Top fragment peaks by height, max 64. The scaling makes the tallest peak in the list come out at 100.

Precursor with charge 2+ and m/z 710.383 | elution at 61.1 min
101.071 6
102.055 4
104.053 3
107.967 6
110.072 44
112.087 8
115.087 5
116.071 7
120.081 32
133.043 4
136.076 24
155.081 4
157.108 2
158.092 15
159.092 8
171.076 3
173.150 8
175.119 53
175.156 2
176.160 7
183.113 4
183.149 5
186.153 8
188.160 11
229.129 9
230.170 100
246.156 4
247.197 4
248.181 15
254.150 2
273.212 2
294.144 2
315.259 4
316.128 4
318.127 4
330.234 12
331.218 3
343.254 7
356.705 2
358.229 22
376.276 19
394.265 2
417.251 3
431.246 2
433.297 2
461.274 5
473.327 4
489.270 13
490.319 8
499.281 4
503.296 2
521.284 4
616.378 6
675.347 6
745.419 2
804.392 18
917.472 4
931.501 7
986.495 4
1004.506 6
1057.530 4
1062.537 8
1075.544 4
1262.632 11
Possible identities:
1. (+229.16)-QMWELSAVAR 0.99
Chemical formula: C60[13C]4H103N16[15N]O17S | Matched intensity: 54% | Cleavages seen: 9 of 9 | Cleavage: one end was not made by the enzyme | Residues the ladder does not order: none
Fragment assignments: y1 (175.119), y2 (246.156), y5 (503.296), y6 (616.378), y7 (745.419), y8 (931.501), y9 (1062.537), b1 (358.229), b2 (489.270), b3 (675.347), b4 (804.392), b5 (917.472), b6 (1004.506), b7 (1075.544), y1-18 (157.108), y1-17 (158.092), y2-17 (229.129), b6-18 (986.495), b7-18 (1057.530), a1 (330.234), a2 (461.274), Imm-Q (101.071), Imm-E (102.055), Imm-M (104.053), Imm-R-17 (112.087), Imm-W (159.092), tag ion (230.170)

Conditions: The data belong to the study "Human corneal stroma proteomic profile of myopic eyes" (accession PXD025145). This one is from Homo sapiens. Cross-sectional case-control study comparing the corneal stroma proteome of eyes with low versus high myopia, using lenticules removed during small incision lenticule extraction surgery. Nine eyes per group were pooled into three mixtures per group, labelled with TMT and analysed together in one multiplex split into fractions; key proteins were validated by PRM. Recorded for this sample: run type: fraction series; material: corneal stroma tissue (surgical lenticule); clinical group: myopia; tmt channels: low myopia (3 pools) and high myopia (3 pools); fraction: fraction 11. The enzyme used for digestion was trypsin. Note that the data were acquired on Q Exactive with HCD fragmentation.